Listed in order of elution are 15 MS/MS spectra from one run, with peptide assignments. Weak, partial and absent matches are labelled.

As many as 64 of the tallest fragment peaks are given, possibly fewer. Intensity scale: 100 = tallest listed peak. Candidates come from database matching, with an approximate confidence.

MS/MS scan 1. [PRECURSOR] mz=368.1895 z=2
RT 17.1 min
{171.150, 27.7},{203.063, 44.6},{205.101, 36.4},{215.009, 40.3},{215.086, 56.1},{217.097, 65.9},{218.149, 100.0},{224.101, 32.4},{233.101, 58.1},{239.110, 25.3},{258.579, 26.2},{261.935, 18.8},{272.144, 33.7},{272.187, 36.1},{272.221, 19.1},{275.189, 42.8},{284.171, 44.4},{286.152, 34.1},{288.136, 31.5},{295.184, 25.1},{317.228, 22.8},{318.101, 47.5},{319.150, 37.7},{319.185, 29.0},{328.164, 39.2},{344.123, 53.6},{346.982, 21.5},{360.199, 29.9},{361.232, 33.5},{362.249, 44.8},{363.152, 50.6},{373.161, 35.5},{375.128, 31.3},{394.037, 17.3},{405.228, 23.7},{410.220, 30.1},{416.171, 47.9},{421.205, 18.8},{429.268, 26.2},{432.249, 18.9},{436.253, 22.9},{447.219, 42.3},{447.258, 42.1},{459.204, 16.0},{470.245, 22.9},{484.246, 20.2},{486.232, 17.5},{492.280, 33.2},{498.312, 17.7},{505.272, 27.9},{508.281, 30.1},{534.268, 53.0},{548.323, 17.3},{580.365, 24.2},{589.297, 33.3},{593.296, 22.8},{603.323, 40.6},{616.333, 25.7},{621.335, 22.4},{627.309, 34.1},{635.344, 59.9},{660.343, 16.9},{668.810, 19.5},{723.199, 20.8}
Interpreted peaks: 492.280 y4, 621.335 y5, 375.128 b4, 603.323 y5-H2O, 660.343 y6-H2O
Leading candidate: GGEMTLK [good]
Chemical formula: C30H54N8O11S | Theoretical neutral mass: 734.3633 Da | Intensity explained: 7% | Backbone bonds with an ion: 3 of 6 | Stretches of unproven order: T5-K7

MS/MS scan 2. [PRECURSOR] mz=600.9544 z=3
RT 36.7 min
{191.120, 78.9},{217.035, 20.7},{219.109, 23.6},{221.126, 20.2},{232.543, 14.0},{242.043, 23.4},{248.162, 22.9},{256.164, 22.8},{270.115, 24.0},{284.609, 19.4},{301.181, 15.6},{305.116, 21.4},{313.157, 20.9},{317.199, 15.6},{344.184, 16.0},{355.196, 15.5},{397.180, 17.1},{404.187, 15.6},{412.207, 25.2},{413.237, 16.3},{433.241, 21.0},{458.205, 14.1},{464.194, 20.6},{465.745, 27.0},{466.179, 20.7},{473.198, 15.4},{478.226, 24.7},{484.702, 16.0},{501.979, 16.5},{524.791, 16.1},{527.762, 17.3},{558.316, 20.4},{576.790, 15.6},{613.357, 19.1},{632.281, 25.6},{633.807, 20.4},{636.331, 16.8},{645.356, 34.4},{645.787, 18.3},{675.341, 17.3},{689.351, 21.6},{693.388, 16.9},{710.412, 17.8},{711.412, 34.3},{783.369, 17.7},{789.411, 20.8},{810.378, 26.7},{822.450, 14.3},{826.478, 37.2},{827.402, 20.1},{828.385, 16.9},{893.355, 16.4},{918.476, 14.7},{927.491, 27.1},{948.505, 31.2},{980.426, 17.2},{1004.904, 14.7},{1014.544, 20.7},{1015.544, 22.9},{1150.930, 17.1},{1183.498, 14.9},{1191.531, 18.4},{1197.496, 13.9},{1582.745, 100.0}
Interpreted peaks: 558.316 y5, 645.356 y6, 1582.745 y14, 827.402 y15++, 219.109 b2, 404.187 b7++, 783.369 y14-NH3++, 191.120 a2
Leading candidate: FAGPYDRGEYSPSVQK [good]
Chemical formula: C81H117N21O26 | Theoretical neutral mass: 1799.8479 Da | Intensity explained: 22% | Backbone bonds with an ion: 5 of 15 | Stretches of unproven order: G3-R7, G8-Y10, P12-K16

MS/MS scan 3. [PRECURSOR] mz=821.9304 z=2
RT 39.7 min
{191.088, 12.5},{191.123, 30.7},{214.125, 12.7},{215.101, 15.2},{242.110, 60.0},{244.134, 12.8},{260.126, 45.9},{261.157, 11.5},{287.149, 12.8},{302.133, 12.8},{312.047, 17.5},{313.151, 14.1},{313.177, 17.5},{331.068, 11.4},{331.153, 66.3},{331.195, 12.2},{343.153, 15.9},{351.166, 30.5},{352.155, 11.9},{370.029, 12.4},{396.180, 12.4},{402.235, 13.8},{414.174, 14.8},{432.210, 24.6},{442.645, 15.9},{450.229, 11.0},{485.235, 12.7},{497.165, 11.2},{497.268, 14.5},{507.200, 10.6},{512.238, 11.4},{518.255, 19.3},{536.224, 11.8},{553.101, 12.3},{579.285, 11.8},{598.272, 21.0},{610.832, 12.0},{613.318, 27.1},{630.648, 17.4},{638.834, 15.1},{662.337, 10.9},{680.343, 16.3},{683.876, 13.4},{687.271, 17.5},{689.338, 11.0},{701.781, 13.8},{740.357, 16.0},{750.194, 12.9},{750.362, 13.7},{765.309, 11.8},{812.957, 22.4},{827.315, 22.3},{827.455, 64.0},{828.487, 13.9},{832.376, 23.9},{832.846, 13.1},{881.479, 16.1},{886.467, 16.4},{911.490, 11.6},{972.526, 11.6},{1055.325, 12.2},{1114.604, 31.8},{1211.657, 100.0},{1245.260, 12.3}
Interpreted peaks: 331.195 y3, 402.235 y4, 827.455 y8, 1114.604 y11, 1211.657 y12, 260.126 b3, 432.210 b5, 683.876 y14-NH3++, 242.110 b3-H2O, 313.151 b4-H2O, 598.272 b7-H2O, 497.268 int. PTNIA
Leading candidate: STAATPSTVPTNIAPSK [good]
Chemical formula: C70H119N19O26 | Theoretical neutral mass: 1641.8574 Da | Intensity explained: 33% | Backbone bonds with an ion: 6 of 16 | Stretches of unproven order: S1-A3, A4-T5, S7-V9, P10-I13, P15-K17

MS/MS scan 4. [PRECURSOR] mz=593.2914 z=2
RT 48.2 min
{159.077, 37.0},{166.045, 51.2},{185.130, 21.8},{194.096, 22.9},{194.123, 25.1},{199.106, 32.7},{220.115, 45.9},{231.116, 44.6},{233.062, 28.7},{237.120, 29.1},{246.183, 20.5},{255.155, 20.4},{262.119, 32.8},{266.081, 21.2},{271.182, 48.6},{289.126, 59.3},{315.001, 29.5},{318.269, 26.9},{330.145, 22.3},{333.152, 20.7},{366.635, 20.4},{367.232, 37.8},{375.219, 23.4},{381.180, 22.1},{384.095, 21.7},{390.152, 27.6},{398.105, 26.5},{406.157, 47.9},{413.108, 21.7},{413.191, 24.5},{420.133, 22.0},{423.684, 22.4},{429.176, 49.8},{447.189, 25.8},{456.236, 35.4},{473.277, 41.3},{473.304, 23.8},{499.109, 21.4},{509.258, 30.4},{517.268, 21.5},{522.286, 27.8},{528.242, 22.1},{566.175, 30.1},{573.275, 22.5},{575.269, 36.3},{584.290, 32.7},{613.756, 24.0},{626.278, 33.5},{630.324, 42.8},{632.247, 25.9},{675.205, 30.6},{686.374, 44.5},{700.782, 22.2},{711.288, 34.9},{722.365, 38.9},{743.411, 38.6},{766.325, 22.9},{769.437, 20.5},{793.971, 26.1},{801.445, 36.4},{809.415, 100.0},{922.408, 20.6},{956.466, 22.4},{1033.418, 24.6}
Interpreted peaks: 246.183 y2, 375.219 y3, 522.286 y4, 722.365 y6, 809.415 y7, 956.466 y8, 447.189 b4-NH3, 922.408 b8-H2O, 584.290 precursor-H2O++
Leading candidate: QTFSAEFEVK [firm]
Chemical formula: C54H80N12O18 | Theoretical neutral mass: 1184.5714 Da | Intensity explained: 16% | Backbone bonds with an ion: 6 of 9 | Stretches of unproven order: Q1-T2, A5-E6, V9-K10

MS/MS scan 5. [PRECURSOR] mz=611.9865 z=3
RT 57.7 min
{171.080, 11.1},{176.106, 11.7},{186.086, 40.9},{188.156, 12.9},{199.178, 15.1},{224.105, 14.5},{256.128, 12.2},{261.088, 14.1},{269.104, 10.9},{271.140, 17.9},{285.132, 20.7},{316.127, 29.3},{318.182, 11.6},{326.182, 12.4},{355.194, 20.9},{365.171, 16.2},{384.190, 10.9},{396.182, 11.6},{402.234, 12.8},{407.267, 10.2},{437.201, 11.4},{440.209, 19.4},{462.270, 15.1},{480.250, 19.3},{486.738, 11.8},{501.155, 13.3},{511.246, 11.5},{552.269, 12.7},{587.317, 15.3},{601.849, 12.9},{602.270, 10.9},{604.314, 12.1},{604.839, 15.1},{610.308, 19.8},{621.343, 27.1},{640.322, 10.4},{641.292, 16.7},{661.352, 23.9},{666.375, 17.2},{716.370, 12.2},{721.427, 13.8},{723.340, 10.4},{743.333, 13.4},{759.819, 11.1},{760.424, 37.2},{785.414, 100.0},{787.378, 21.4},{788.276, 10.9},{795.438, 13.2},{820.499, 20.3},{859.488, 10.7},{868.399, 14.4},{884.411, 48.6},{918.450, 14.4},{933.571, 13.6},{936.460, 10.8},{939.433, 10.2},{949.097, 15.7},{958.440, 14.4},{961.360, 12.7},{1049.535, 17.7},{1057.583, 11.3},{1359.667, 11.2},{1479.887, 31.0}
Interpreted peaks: 402.234 y4, 587.317 y6, 785.414 y8, 316.127 b2, 936.460 b8, 1049.535 b9, 918.450 b8-H2O
Leading candidate: EWLLAHEGIPTGQPASK [good]
Chemical formula: C83H128N22O25 | Theoretical neutral mass: 1832.9421 Da | Intensity explained: 18% | Backbone bonds with an ion: 5 of 16 | Stretches of unproven order: E1-W2, L3-G8, P10-T11, G12-Q13, P14-K17

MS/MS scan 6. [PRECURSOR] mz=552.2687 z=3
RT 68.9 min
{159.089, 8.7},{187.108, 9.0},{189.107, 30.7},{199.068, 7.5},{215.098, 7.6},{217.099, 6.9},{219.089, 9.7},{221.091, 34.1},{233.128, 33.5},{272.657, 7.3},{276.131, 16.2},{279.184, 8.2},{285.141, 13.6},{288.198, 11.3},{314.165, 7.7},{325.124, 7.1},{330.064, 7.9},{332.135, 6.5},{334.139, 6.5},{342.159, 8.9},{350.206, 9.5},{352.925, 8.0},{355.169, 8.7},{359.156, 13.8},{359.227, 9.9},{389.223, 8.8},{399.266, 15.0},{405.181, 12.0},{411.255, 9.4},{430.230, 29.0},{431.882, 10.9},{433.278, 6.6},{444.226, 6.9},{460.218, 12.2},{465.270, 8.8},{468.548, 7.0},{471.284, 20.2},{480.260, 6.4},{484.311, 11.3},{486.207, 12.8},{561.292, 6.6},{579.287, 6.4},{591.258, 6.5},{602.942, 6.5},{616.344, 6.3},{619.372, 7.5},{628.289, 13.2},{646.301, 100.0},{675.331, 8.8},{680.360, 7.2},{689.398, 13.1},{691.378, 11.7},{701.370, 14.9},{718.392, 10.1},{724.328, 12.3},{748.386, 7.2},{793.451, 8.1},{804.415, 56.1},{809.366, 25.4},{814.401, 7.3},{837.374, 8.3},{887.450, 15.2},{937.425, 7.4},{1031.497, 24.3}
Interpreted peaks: 646.301 y6, 809.366 y7, 937.425 y8, 359.156 b4, 628.289 y6-H2O, 187.108 a2
Leading candidate: DVSGVLFQYPDTEGK [good]
Chemical formula: C74H111N17O26 | Theoretical neutral mass: 1653.7886 Da | Intensity explained: 19% | Backbone bonds with an ion: 4 of 14 | Stretches of unproven order: D1-G4, V5-F7, P10-K15

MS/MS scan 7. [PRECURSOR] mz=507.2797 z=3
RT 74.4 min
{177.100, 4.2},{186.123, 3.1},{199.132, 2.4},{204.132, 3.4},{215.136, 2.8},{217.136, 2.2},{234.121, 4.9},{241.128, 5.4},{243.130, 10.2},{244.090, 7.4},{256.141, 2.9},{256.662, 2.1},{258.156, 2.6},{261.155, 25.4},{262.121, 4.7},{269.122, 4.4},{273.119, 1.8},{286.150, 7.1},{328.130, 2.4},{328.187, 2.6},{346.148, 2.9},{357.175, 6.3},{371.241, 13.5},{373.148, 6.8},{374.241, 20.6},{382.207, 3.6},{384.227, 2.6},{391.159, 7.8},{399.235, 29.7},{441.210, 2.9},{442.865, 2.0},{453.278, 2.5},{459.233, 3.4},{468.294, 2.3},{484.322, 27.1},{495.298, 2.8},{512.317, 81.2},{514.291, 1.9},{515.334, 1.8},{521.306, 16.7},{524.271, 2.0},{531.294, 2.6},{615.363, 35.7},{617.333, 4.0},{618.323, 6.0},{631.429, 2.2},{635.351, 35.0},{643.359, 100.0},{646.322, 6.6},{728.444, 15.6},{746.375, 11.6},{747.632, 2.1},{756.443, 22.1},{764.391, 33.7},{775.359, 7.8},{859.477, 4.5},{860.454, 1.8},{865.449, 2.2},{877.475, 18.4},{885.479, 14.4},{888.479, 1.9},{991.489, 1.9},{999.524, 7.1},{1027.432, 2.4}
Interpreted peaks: 204.132 y2, 261.155 y3, 374.241 y4, 521.306 y5, 635.351 y6, 764.391 y7, 877.475 y8, 286.150 b2, 399.235 b3, 512.317 b4, 256.662 b4++, 643.359 b5, 756.443 b6, 885.479 b7, 999.524 b8, 186.123 y2-H2O, 618.323 y6-NH3, 746.375 y7-H2O, 860.454 y8-NH3, 991.489 y9-NH3, 269.122 b2-NH3, 382.207 b3-NH3, 495.298 b4-NH3, 258.156 a2, 371.241 a3, 484.322 a4, 615.363 a5, 728.444 a6, 244.090 int. EN, 357.175 int. LEN, 373.148 int. ENF-H2O, 391.159 int. ENF
Leading candidate: RELLMLENFIGGK [firm]
Chemical formula: C68H114N18O19S | Theoretical neutral mass: 1518.8228 Da | Intensity explained: 84% | Backbone bonds with an ion: 10 of 12 | Stretches of unproven order: R1-E2, G12-K13

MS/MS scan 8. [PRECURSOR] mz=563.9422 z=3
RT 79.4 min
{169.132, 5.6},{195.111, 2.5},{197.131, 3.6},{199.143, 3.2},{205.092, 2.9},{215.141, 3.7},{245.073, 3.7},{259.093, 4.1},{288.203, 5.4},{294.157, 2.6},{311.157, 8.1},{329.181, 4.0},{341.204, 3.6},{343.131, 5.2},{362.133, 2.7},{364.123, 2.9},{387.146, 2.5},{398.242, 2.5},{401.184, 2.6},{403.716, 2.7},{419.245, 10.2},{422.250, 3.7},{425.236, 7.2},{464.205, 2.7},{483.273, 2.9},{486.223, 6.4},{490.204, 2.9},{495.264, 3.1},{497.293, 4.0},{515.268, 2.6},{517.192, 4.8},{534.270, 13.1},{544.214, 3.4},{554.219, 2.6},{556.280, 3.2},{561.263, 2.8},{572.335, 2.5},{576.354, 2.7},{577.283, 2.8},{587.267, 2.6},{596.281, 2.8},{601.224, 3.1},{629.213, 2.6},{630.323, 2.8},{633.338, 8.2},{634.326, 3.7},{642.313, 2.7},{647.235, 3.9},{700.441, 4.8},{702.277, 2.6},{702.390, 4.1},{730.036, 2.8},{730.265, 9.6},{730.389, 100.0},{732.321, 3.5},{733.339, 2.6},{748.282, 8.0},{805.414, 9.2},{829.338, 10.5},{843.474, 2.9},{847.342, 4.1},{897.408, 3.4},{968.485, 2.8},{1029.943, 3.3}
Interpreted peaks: 419.245 y3, 534.270 y4, 633.338 y5, 730.389 y6, 843.474 y7, 387.146 b4, 647.235 b6, 748.282 b7, 847.342 b8, 629.213 b6-H2O, 730.265 b7-H2O, 829.338 b8-H2O, 259.093 int. EE, 425.236 int. IPVD, 556.280 int. PVDIM
Leading candidate: GAEEMETVIPVDIMR [firm]
Chemical formula: C71H120N18O25S2 | Theoretical neutral mass: 1688.8113 Da | Intensity explained: 52% | Backbone bonds with an ion: 8 of 14 | Stretches of unproven order: G1-E4, M5-E6, I13-R15

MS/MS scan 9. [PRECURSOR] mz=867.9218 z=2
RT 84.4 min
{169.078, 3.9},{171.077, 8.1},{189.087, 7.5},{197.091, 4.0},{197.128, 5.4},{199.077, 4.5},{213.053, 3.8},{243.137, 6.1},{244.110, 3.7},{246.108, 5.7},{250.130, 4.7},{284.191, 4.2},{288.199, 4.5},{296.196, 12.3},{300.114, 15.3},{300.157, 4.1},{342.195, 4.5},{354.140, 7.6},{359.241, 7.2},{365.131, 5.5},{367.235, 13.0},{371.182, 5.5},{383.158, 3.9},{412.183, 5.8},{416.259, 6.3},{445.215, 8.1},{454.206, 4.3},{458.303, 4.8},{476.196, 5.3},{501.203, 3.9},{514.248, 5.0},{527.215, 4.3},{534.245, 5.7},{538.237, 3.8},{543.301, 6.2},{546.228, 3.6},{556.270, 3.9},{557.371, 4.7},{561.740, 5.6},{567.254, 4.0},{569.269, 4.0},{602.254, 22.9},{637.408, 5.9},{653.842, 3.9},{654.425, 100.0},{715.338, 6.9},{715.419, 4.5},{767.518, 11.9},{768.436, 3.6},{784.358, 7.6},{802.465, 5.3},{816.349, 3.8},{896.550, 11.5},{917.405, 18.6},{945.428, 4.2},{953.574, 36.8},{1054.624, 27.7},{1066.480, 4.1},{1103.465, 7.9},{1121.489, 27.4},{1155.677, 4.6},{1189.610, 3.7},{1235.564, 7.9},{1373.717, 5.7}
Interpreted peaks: 288.199 y2, 416.259 y3, 715.419 y5, 802.465 y6, 1189.610 y9, 189.087 b2, 171.077 b2-H2O, 300.114 b3-H2O
Leading candidate: STELDSNWSWLQLR [good]
Chemical formula: C77H115N21O25 | Theoretical neutral mass: 1733.8373 Da | Intensity explained: 10% | Backbone bonds with an ion: 6 of 13 | Stretches of unproven order: S1-T2, E3-D5, S6-W8, W10-L11, L13-R14

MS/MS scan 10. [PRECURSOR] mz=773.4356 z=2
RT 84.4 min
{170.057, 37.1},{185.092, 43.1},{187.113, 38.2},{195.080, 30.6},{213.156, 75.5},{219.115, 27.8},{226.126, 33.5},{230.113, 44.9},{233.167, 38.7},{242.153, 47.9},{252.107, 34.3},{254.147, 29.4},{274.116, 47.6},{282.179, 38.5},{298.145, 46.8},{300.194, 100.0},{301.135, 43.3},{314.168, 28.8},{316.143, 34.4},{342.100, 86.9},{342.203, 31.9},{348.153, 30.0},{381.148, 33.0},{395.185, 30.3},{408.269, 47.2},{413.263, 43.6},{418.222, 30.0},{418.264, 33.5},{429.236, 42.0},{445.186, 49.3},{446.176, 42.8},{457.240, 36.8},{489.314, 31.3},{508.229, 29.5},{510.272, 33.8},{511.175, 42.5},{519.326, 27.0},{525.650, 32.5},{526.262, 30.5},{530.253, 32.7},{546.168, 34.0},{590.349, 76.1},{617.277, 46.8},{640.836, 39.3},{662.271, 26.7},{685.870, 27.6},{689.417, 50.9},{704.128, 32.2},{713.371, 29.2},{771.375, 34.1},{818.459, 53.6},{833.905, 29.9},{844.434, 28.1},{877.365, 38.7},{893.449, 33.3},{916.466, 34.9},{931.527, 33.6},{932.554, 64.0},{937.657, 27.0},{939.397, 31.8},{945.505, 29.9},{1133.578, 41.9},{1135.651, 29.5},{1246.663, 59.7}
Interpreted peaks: 418.264 y4, 590.349 y6, 689.417 y7, 818.459 y8, 300.194 b3, 282.179 b3-H2O
Leading candidate: SVLLDSLEVTASLAK [good]
Chemical formula: C68H120N16O24 | Theoretical neutral mass: 1544.8661 Da | Intensity explained: 14% | Backbone bonds with an ion: 5 of 14 | Stretches of unproven order: S1-L3, L4-L7, T10-A11, S12-K15

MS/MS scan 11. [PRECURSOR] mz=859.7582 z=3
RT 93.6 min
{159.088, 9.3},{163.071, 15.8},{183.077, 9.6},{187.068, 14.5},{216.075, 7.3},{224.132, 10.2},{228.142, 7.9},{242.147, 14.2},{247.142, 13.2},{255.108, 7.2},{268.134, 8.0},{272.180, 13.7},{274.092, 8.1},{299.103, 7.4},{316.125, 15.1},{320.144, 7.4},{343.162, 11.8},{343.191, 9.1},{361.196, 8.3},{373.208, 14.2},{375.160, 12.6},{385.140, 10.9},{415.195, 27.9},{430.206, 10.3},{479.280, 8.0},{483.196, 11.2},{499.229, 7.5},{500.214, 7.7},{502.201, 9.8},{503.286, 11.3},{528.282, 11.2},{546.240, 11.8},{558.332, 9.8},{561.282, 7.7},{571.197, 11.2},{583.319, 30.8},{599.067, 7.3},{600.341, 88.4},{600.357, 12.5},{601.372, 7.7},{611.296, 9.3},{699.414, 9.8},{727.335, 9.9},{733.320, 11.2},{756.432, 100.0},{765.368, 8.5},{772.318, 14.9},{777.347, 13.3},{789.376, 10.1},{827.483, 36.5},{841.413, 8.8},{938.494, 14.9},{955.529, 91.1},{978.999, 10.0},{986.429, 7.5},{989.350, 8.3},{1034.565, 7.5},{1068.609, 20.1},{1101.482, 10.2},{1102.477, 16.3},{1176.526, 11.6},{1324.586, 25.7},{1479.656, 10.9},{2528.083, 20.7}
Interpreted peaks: 503.286 y5, 600.341 y6, 699.414 y7, 756.432 y8, 827.483 y9, 955.529 y10, 1068.609 y11, 247.142 b2, 733.320 b7, 1176.526 b11, 583.319 y6-NH3, 938.494 y10-NH3, 187.068 int. DA, 242.147 int. IQ, 343.162 int. DIN, 561.282 int. INFW
Leading candidate: VFNDAEGTDINFWIQAGVPGASLR [good]
Chemical formula: C116H173N31O36 | Theoretical neutral mass: 2576.2660 Da | Intensity explained: 48% | Backbone bonds with an ion: 10 of 23 | Stretches of unproven order: V1-F2, N3-G7, T8-N11, F12-W13, G20-R24

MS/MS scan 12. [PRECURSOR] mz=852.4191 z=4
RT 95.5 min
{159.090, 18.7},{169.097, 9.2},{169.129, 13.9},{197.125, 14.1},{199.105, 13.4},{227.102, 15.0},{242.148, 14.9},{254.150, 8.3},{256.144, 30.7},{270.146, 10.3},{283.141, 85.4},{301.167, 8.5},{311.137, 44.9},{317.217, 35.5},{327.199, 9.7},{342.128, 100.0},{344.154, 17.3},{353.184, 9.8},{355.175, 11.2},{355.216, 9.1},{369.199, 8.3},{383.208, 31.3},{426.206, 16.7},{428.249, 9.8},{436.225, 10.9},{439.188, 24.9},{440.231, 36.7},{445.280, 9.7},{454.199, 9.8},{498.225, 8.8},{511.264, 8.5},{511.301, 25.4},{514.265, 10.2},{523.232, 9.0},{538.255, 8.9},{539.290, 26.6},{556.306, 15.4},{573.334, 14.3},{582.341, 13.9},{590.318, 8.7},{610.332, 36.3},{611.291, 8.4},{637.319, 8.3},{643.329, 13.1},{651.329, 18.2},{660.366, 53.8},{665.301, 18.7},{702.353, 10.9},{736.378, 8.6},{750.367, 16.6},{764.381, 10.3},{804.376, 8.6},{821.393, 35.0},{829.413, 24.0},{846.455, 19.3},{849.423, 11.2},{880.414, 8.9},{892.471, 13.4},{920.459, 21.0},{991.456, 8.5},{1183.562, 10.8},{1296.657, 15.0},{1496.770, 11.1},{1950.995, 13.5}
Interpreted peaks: 317.217 y3, 445.280 y4, 573.334 y5, 660.366 y6, 846.455 y7, 1183.562 y10, 1296.657 y11, 1496.770 y13, 311.137 b2, 665.301 b5, 764.381 b6, 821.393 b7, 920.459 b8, 428.249 y4-NH3, 556.306 y5-NH3, 643.329 y6-NH3, 829.413 y7-NH3, 283.141 a2, 736.378 a6, 892.471 a8, 254.150 int. GVP, 342.128 int. PED, 344.154 int. SQQ, 355.175 int. APW, 383.208 int. PWV, 440.231 int. PWVG, 159.090 imm(W)
Leading candidate: YFAPWVGVPEDPVTGSAHTVLSSYWSQQLGK [good]
Chemical formula: C159H228N38O46 | Theoretical neutral mass: 3405.6670 Da | Intensity explained: 58% | Backbone bonds with an ion: 13 of 30 | Stretches of unproven order: Y1-F2, A3-W5, P9-H18, T19-V20, S22-Y24, L29-K31

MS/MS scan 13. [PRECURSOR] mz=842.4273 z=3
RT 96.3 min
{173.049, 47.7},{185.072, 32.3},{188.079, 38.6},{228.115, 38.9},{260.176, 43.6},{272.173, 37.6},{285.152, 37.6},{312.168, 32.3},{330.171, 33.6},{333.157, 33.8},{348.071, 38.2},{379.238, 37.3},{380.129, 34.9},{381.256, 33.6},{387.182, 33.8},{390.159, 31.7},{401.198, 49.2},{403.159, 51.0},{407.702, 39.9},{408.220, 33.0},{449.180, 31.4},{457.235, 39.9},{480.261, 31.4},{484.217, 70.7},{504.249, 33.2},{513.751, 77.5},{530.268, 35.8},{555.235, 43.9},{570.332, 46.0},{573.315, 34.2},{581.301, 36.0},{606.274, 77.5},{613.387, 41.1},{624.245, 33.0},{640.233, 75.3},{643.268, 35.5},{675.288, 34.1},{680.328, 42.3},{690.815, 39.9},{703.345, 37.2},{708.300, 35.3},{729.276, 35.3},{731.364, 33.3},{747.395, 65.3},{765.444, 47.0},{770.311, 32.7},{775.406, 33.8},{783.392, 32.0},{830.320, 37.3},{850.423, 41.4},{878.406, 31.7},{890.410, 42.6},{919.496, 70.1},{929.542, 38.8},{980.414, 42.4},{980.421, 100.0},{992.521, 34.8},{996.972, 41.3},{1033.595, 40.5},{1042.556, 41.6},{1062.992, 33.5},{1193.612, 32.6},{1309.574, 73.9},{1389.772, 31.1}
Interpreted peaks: 747.395 y7, 919.496 y9, 573.315 y11++, 980.421 b9, 1309.574 b12, 690.815 b13++
Leading candidate: GDLSGHFEHVMVALITAPAVFDAK [tentative]

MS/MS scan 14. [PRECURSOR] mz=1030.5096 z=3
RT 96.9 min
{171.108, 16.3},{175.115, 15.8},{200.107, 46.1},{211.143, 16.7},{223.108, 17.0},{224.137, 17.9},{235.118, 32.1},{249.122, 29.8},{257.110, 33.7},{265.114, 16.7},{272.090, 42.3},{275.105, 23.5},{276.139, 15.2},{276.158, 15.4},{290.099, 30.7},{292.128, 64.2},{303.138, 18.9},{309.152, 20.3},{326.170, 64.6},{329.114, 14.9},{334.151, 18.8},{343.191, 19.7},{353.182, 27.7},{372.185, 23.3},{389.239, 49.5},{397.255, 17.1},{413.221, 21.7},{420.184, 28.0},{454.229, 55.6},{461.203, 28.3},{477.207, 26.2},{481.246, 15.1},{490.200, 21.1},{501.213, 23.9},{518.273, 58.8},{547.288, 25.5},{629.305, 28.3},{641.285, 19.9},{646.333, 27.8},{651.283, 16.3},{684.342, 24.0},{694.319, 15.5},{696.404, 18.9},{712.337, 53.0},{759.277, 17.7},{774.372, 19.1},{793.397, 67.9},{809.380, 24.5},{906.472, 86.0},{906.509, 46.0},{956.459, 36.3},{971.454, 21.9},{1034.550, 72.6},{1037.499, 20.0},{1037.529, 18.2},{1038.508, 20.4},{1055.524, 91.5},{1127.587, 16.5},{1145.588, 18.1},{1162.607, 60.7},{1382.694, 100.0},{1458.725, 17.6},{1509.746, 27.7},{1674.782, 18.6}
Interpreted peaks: 276.158 y2, 389.239 y3, 518.273 y4, 646.333 y5, 793.397 y6, 1034.550 y8, 1162.607 y9, 1382.694 y11, 712.337 b6, 809.380 b7, 956.459 b8, 1055.524 b9, 629.305 y5-NH3, 1145.588 y9-NH3, 694.319 b6-H2O, 1037.529 b9-H2O, 1038.508 b9-NH3, 249.122 a2, 684.342 a6, 211.143 int. PL, 235.118 int. HP, 292.128 int. YQ, 326.170 int. PLD, 420.184 int. YQQ, 454.229 int. PLDQ, 477.207 int. QGYQ
Leading candidate: EFANIHPFVPLDQAQGYQQLFQELEK [firm]
Chemical formula: C143H209N35O42 | Theoretical neutral mass: 3088.5294 Da | Intensity explained: 55% | Backbone bonds with an ion: 12 of 25 | Stretches of unproven order: E1-H6, P10-Q15, G16-Y17, Q19-L20, E25-K26

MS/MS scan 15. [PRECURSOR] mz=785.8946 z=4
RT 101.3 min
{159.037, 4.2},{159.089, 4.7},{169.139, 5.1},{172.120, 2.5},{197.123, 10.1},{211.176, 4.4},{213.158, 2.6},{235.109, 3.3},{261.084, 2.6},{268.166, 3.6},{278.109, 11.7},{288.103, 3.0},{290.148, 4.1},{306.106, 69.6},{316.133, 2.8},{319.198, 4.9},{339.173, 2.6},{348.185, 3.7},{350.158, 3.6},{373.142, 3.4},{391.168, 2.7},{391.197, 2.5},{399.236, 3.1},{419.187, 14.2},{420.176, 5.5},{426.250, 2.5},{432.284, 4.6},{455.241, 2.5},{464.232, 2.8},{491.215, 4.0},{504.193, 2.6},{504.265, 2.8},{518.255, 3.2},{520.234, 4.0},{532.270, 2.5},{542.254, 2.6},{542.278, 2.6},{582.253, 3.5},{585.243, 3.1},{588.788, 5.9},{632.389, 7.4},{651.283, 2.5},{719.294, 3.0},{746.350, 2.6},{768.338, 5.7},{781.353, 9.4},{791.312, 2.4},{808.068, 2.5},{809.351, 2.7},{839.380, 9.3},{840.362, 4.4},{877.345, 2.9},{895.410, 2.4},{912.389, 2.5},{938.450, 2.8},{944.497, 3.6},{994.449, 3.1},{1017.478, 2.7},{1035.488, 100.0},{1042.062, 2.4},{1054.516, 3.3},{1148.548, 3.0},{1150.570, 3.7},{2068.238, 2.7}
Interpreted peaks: 319.198 y3, 432.284 y4, 632.389 y6, 278.109 b2, 391.197 b3, 520.234 b4, 781.353 b6, 912.389 b7, 261.084 b2-NH3, 994.449 b8-NH3
Leading candidate: YNLENFMVINAVAFDHADPSIFTVLTAK [good]
Chemical formula: C145H218N34O42S | Theoretical neutral mass: 3139.5689 Da | Intensity explained: 13% | Backbone bonds with an ion: 8 of 27 | Stretches of unproven order: Y1-N2, N5-F6, V8-F22, T23-V24, T26-K28

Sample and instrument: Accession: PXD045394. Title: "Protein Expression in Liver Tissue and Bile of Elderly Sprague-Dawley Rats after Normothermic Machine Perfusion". The sample comes from Rattus norvegicus. Sample details: strain: Sprague-Dawley; material: liver tissue. The proteins were cleaved with trypsin. Instrument for these spectra: impact II.